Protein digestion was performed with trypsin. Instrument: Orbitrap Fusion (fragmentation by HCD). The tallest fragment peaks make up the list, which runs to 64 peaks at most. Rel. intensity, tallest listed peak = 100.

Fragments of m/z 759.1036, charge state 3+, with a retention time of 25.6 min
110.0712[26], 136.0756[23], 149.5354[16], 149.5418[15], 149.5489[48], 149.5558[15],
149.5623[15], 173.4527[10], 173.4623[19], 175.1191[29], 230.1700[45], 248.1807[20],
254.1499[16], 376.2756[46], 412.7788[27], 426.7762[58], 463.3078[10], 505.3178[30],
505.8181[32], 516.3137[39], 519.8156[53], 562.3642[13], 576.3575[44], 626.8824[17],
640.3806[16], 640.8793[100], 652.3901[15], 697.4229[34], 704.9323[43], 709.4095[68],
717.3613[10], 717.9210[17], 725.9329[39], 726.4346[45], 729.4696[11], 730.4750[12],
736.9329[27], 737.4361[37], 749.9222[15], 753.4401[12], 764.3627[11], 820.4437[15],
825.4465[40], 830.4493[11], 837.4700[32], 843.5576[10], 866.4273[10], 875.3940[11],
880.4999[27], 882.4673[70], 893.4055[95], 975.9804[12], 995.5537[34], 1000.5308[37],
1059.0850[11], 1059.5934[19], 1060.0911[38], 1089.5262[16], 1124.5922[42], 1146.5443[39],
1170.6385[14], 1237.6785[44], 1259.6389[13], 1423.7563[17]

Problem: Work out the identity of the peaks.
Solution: 110.07 imm. H | 175.12 y1 | 230.17 tag ion | 426.78 b3++ | 516.31 y4 | 519.82 b4++ | 576.36 b5++ | 640.88 b6++ | 697.42 b7++ | 725.93 b8++ | 726.43 b8++ isotope | 825.45 y7 | 880.50 b11++ | 882.47 y8 | 995.55 y9 | 1124.59 y10 | 1237.68 y11 | 1423.76 y12

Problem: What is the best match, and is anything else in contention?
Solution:
1. (tmt)-K(tmt)QHWLEIGPPDLVER | 99%